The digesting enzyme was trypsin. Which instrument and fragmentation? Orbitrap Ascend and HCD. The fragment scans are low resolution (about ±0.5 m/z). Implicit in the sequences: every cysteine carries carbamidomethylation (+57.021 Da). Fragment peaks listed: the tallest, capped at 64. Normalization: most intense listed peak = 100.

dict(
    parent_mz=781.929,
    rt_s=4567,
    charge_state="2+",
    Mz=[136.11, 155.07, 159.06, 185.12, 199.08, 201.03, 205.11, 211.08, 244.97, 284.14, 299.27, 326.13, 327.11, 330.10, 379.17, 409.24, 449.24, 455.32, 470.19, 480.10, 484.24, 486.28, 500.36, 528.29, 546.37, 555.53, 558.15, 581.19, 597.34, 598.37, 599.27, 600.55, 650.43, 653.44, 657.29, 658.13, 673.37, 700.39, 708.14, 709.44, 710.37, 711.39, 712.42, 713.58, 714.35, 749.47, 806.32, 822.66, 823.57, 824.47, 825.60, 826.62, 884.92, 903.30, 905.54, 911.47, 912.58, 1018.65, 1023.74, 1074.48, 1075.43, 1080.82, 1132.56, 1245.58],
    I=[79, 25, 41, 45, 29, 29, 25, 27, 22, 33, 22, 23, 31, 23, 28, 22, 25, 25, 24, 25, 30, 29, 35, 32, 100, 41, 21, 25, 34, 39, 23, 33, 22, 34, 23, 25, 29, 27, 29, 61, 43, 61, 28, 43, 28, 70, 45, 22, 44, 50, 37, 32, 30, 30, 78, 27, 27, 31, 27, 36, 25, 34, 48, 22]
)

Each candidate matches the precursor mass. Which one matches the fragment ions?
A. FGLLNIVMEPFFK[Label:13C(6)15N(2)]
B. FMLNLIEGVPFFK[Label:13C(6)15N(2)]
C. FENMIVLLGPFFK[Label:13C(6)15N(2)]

Answer: A
How many b and y ions does each candidate match? 11 for A, 4 for B and 4 for C.

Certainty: 0.99
Labelled peaks:
mz,ion
546.37,y4
905.54,y7
1132.56,y9
806.32,y6
284.14,y2-H2O
528.29,y4-H2O or b5-NH3
1018.65,y8
449.24,y3
155.07,y1
205.11,b2
657.29,y5-H2O
1245.58,y10